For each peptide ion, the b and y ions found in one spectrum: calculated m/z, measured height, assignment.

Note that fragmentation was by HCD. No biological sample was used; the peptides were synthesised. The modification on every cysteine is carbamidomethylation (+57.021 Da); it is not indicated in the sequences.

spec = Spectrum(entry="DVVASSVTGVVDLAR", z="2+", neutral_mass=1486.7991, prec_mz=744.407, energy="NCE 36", mass_to_charge=[175.119, 215.103, 246.156, 314.171, 359.240, 385.208, 472.240, 474.267, 559.272, 573.336, 658.341, 672.404, 729.425, 830.473, 929.541, 1016.573, 1103.605, 1174.643, 1273.711], ab=[23, 100, 6, 52, 50, 19, 6, 12, 1, 13, 1, 8, 44, 75, 28, 34, 51, 45, 7], annotation=["y1", "b2", "y2", "b3", "y3", "b4", "b5", "y4", "b6", "y5", "b7", "y6", "y7", "y8", "y9", "y10", "y11", "y12", "y13"])

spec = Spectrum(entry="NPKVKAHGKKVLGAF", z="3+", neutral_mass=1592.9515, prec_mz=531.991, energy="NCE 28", mass_to_charge=[166.086, 212.103, 237.123, 388.232, 478.787, 514.306, 627.888, 650.914, 679.425, 691.935, 714.944, 740.462, 819.509], ab=[100, 22, 15, 22, 14, 12, 58, 32, 24, 61, 66, 31, 20], annotation=["y1", "b2", "y2", "b7^2", "y9^2", "y10^2", "y12^2", "b12^2", "b13^2", "y13^2", "b14^2", "y14^2", "y8"])

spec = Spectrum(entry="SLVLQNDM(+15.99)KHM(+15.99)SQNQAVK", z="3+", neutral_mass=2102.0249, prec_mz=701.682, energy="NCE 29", mass_to_charge=[147.113, 201.123, 246.181, 300.192, 317.218, 413.276, 529.756, 665.318, 667.321, 724.835, 770.404, 772.863, 774.410, 781.856, 829.885, 845.885, 893.914, 902.427, 929.433, 951.962, 978.967, 1058.505], ab=[14, 100, 8, 71, 4, 8, 6, 5, 11, 10, 3, 7, 9, 46, 7, 45, 13, 83, 8, 41, 3, 8], annotation=["y1", "b2", "y2", "b3", "y3", "b4", "y9^2", "b11^2", "y11^2", "y12^2", "b7", "b13^2", "y7", "y13^2", "b14^2", "y14^2", "b15^2", "y15^2", "b16^2", "y16^2", "b17^2", "y9"])

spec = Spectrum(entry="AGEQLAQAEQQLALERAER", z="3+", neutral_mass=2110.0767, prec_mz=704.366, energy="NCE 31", mass_to_charge=[129.066, 175.119, 258.108, 266.154, 304.162, 330.675, 375.199, 386.167, 387.217, 422.735, 479.277, 499.251, 531.300, 543.307, 570.288, 607.336, 660.342, 671.857, 698.347, 707.376, 769.384, 771.405, 773.426, 806.924, 844.464, 863.466, 868.950, 927.495, 957.548, 992.016, 1020.527], ab=[6, 6, 14, 1, 1, 1, 1, 9, 1, 1, 1, 5, 2, 1, 3, 7, 1, 12, 2, 32, 1, 38, 1, 100, 1, 45, 1, 11, 1, 1, 2], annotation=["b2", "y1", "b3", "y4^2", "y2", "y5^2", "y3", "b4", "y6^2", "y7^2", "y8^2", "b5", "y4", "y9^2", "b6", "y10^2", "y5", "y11^2", "b7", "y12^2", "b8", "y13^2", "y6", "y14^2", "y7", "y15^2", "b16^2", "y16^2", "y8", "y17^2", "y18^2"])

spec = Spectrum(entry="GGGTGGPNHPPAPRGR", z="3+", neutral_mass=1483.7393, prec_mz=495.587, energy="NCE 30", mass_to_charge=[115.050, 172.072, 273.119, 375.722, 444.252, 501.273, 549.799, 578.310, 606.821, 657.345, 685.855, 735.317, 750.437], ab=[3, 4, 10, 76, 12, 3, 52, 42, 100, 15, 9, 6, 10], annotation=["b2", "b3", "b4", "y7^2", "y8^2", "y9^2", "y10^2", "y11^2", "y12^2", "y13^2", "y14^2", "b9", "y7"])

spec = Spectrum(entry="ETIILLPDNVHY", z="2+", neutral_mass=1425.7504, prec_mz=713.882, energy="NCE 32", mass_to_charge=[182.081, 231.098, 319.140, 344.182, 372.669, 418.208, 429.211, 457.266, 532.251, 570.350, 647.278, 649.361, 683.434, 744.331, 857.415, 970.499, 1083.583, 1196.667], ab=[1, 32, 94, 64, 5, 9, 2, 37, 13, 9, 5, 1, 1, 100, 37, 27, 14, 2], annotation=["y1", "b2", "y2", "b3", "y6^2", "y3", "y7^2", "b4", "y4", "b5", "y5", "y11^2", "b6", "y6", "y7", "y8", "y9", "y10"])

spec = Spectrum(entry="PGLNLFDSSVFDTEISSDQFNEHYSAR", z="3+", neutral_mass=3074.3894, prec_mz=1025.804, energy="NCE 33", mass_to_charge=[155.081, 175.119, 246.156, 268.166, 317.159, 333.188, 382.208, 438.702, 495.293, 496.251, 512.236, 633.310, 633.779, 677.295, 720.811, 757.388, 762.353, 777.353, 844.420, 876.396, 892.398, 931.452, 1023.445, 1023.464, 1030.520, 1151.523, 1266.550, 1353.582, 1440.614, 1553.698, 1682.740, 1783.788, 1898.815], ab=[12, 37, 12, 21, 6, 52, 16, 7, 7, 53, 11, 63, 7, 10, 27, 16, 29, 25, 16, 46, 10, 12, 49, 49, 30, 43, 33, 48, 100, 32, 8, 8, 7], annotation=["b2", "y1", "y2", "b3", "y5^2", "y3", "b4", "y7^2", "b5", "y4", "y8^2", "y5", "y10^2", "y11^2", "y12^2", "b7", "y6", "y13^2", "b8", "y7", "y15^2", "b9", "y17^2", "y8", "b10", "y9", "y10", "y11", "y12", "y13", "y14", "y15", "y16"])

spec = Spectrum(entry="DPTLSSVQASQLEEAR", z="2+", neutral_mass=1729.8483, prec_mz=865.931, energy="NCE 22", mass_to_charge=[175.119, 213.087, 246.156, 314.135, 375.199, 427.219, 504.241, 514.251, 601.283, 617.325, 652.826, 700.351, 709.368, 745.384, 759.892, 808.418, 828.410, 832.416, 899.447, 903.453, 986.479, 1031.512, 1114.537, 1130.580, 1217.612, 1227.622, 1304.644, 1356.664, 1417.728, 1485.707, 1518.776, 1556.744], ab=[11, 4, 14, 23, 23, 38, 23, 42, 13, 24, 2, 31, 11, 18, 11, 10, 33, 66, 43, 65, 10, 100, 9, 27, 40, 12, 78, 9, 6, 4, 2, 3], annotation=["y1", "b2", "y2", "b3", "y3", "b4", "y4", "b5", "b6", "y5", "y12^2", "b7", "y13^2", "y6", "y14^2", "y15^2", "b8", "y7", "b9", "y8", "b10", "y9", "b11", "y10", "y11", "b12", "y12", "b13", "y13", "b14", "y14", "b15"])